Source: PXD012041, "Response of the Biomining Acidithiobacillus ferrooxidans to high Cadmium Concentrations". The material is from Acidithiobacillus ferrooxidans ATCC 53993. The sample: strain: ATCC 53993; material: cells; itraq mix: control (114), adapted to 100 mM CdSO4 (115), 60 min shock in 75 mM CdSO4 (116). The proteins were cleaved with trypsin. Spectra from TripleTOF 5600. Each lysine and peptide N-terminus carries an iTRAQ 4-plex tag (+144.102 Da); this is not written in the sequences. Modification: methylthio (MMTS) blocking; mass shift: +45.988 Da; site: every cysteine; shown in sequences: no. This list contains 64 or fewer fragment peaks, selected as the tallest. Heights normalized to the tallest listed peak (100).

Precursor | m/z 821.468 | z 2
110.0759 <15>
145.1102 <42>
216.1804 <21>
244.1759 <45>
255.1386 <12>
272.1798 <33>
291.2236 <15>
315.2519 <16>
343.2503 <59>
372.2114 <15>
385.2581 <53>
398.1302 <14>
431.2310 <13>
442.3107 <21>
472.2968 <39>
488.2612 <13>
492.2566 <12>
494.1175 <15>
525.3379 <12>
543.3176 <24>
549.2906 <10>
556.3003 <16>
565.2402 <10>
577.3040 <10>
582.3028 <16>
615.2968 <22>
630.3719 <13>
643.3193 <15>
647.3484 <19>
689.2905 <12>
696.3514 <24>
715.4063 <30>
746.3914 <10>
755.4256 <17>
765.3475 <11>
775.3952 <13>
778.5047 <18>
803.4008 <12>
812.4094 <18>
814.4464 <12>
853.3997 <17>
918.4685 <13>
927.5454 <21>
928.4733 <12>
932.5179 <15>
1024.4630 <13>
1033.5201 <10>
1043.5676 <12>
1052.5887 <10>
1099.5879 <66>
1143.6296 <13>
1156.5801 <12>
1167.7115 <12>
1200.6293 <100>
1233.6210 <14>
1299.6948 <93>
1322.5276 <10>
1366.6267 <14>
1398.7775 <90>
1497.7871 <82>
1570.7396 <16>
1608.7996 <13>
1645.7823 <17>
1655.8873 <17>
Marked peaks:
385.2581 y3 +LPR
1099.5879 y10
1200.6293 y11 +T
1299.6948 y12 +V
1398.7775 y13 +V
244.1759 b1 +V
343.2503 b2 +V
442.3107 b3 +V
715.4063 b6 +TGD
1043.5676 b9 +VTQ
216.1804 a1
315.2519 a2
145.1102 cleaved tag
Proposed peptide: VVVTGDVTQVDLPR (99%)
Modifications: only the fixed ones; Explained intensity: 44%; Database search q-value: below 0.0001; Measured neutral mass: 1640.921 Da